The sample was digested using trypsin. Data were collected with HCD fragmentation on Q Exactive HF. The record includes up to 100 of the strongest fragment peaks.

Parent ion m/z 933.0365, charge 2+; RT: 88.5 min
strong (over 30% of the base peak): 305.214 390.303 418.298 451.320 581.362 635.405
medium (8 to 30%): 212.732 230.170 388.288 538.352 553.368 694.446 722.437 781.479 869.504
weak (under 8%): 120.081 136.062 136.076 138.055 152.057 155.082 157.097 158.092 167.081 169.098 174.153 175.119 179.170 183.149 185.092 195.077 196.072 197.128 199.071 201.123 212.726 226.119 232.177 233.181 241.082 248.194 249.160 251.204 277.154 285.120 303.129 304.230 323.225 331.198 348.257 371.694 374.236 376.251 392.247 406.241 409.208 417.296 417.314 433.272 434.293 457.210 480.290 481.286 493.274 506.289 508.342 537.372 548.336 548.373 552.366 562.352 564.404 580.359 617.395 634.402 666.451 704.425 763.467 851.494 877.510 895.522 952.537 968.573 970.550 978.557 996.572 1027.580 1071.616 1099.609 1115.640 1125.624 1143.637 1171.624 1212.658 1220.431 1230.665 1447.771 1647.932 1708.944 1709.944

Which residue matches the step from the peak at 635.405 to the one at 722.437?
It works out to 87.032, which fits serine (S) (residue mass 87.032).

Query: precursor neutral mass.
In daltons, 1864.058, from (m/z − 1.00728) × 2.

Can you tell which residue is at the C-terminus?
Lysine, i.e. K.

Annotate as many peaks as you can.
418.298 = b1, 635.405 = y3, 581.362 = b2, 390.303 = a1, 305.214 = tag ion, 451.320 = y1, 722.437 = y4, 694.446 = b3, 538.352 = y2, 553.368 = a2, 869.504 = y5, 781.479 = b4, 895.522 = b5, 996.572 = b6, 666.451 = a3, 136.076 = Y immonium, 978.557 = b6-18, 120.081 = F immonium, 167.081 = SP-18 internal, 1230.665 = b8, 1171.624 = y8, 617.395 = y3-18, 249.160 = YI-28 internal, 763.467 = b4-18, 1143.637 = b7, 201.123 = IS internal, 285.120 = SNT-18 internal, 952.537 = y6-18, 877.510 = b5-18, 970.550 = y6, 1447.771 = y10, 1115.640 = a7, 1212.658 = b8-18, 1125.624 = b7-18, 303.129 = SNT internal, 704.425 = y4-18, 277.154 = YI internal, 157.097 = SP-28 internal, 185.092 = SP internal, 968.573 = a6, 851.494 = y5-18, 434.293 = y1-17

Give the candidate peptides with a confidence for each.
* [+304.2071]-IYISNTFSPSK[+304.2071]	99%

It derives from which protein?
SWI/SNF-related matrix-associated actin-dependent regulator of chromatin subfamily D member 2 (Smarcd2, Q99JR8), residues 196 to 206.

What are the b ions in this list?
b1, b2, b3, b4, b5, b6, b7 and b8.